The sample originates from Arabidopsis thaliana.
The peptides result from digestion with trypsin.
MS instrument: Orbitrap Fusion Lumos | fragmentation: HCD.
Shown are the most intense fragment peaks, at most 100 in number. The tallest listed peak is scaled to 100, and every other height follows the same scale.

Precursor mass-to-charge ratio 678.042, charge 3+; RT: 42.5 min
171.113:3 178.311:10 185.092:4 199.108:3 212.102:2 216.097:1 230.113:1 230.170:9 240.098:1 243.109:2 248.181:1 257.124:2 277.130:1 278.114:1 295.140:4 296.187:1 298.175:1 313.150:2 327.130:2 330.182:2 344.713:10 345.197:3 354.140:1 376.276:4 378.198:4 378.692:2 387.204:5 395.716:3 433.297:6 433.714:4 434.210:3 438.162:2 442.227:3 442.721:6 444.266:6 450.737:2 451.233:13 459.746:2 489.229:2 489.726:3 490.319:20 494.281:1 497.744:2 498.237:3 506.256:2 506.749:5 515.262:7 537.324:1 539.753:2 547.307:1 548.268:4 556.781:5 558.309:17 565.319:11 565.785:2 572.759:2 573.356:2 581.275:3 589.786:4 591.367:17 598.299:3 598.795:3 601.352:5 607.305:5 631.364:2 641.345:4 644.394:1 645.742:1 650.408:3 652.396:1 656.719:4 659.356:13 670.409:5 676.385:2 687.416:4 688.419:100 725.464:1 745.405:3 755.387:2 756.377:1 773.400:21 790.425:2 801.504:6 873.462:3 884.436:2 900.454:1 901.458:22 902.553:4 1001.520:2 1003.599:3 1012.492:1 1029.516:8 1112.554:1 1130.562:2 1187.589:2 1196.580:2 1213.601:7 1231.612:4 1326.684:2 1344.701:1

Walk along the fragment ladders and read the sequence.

Given a precursor m/z of 678.042 and a charge of 3+, the neutral mass equals 2031.104 Da.

From the C-terminus, the y series, with water plus one proton (19.018) as its origin:
y1 376.276: +357.258 = K(+229.16)
y2 433.297: +57.021 = G
y3 490.319: +57.022 = G
y4 591.367: +101.048 = T
y5 688.419: +97.052 = P
y6 801.504: +113.085 = L/I
y7 902.553: +101.049 = T
y8 1003.599: +101.046 = T
Remaining mass between the last y ion and MH+: 1028.51 = unidentified residues

b ladder as read from the N-terminus, with a proton (1.007) as the base:
b1 345.197: +344.190 = D with the terminal +229.16
b2 444.266: +99.069 = V
b3 558.309: +114.043 = N
b4 659.356: +101.047 = T
b5 773.400: +114.044 = N
b6 901.458: +128.058 = Q
b7 1029.516: +128.058 = Q
b8 1130.562: +101.046 = T
b9 1231.612: +101.050 = T
b10 1344.701: +113.089 = L/I

Assigned peptide [+229.1629]-DVNTNQQTTLPTGGK[+229.1629], theoretical mass 2031.100 Da. The masses do not tell L from I, so that choice is not read from the ladders.

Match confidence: 0.99
Assignments: 376.28 y1 +K[+229.1629]; 433.30 y2 +G; 490.32 y3 +G; 591.37 y4 +T; 296.19 y4(2+); 688.42 y5 +P; 344.71 y5(2+); 801.50 y6 +L; 902.55 y7 +T; 1003.60 y8 +T; 345.20 b1 +[+229.1629]-D; 444.27 b2 +V; 558.31 b3 +N; 659.36 b4 +T; 773.40 b5 +N; 901.46 b6 +Q; 1029.52 b7 +Q; 1130.56 b8 +T; 1231.61 b9 +T; 1344.70 b10 +L; 573.36 y4-H2O; 670.41 y5-H2O; 641.35 b4-H2O; 755.39 b5-H2O; 756.38 b5-NH3; 884.44 b6-NH3; 1012.49 b7-NH3; 1112.55 b8-H2O; 1213.60 b9-H2O; 1326.68 b10-H2O; 631.36 a4; 745.41 a5; 873.46 a6; 1001.52 a7; 171.11 PT-CO internal; 199.11 PT internal; 212.10 QT-H2O internal; 216.10 NT internal; 230.11 QT internal; 243.11 NQ internal; 257.12 QQ internal; 313.15 PTGG internal; 230.17 whole tag